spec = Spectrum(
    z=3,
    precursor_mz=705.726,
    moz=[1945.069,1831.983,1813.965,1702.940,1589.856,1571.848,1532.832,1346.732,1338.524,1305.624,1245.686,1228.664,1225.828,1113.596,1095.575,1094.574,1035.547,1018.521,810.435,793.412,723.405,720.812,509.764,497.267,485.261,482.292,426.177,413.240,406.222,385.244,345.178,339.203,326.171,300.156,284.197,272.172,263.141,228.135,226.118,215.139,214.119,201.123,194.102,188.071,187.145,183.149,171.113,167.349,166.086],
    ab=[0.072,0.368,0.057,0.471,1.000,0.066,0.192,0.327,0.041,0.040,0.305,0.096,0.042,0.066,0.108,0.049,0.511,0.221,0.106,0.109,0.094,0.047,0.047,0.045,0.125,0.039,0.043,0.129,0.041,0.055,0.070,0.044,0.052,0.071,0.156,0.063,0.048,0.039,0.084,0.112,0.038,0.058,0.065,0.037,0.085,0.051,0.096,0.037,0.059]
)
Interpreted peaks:
b2+: 171.113
internal VT: 201.123
internal PQ: 226.118
y2+: 272.172
b3+: 284.197
internal EIG: 300.156
internal IPQ: 339.203
internal GSVT: 345.178
a4+: 385.244
b4+: 413.240
y9-NH3++: 509.764
y13++: 723.405
y7-NH3+: 793.412
y7+: 810.435
y9-NH3+: 1018.521
y9+: 1035.547
y11-NH3+: 1228.664
y11+: 1245.686
y12+: 1346.732
y14+: 1532.832
y15-H2O+: 1571.848
y15+: 1589.856
y16+: 1702.940
y17-H2O+: 1813.965
y17+: 1831.983
y18+: 1945.069
First choice: GLIEIGSVTPIPQPGNNRPR [99%]
PTMs: none
Elemental formula: C92H155N29O28
Intensity explained: 79%
Cleavages seen: 11 of 19
Source protein: Dihydroorotate dehydrogenase (quinone), mitochondrial (dhod-1, O01815)
Taxon: Caenorhabditis elegans
Observed mass: 2114.156 Da
Peptide ends: one end was not made by the enzyme

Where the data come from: The sample comes from Caenorhabditis elegans. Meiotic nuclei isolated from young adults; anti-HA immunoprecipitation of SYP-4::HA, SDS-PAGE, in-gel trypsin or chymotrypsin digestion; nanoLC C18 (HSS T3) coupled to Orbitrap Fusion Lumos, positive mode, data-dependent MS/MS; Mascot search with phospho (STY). Experimental condition: strain: syp-4::ha(ie29); gfp::cosa-1(meIs8); genotype: HA-tagged SYP-4, GFP-tagged COSA-1; material: meiotic nuclei from germline; time: young adult (48 hours after L1); medium: peptone-enriched nematode growth medium with E. coli OP50; treatment: bait: anti-HA antibody (SYP-4::HA); extract: anti-HA immunoprecipitation, in-gel digestion. The digestion used chymotrypsin.